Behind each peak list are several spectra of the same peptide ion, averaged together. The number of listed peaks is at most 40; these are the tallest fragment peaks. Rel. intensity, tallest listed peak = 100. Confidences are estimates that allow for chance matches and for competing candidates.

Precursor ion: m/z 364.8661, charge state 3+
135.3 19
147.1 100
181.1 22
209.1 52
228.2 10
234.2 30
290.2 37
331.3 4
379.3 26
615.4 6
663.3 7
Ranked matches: {"AVHAYGSFLK": 0.60}
Ion assignments: 147.1 = y1 +K, 379.3 = b4, 290.2 = b3-H2O, 181.1 = b4-H2O 2+

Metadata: Source organism: Zea mays. Tandem mass spectra were obtained by HCD. Fragment masses are of low resolution, good to about 0.5 m/z.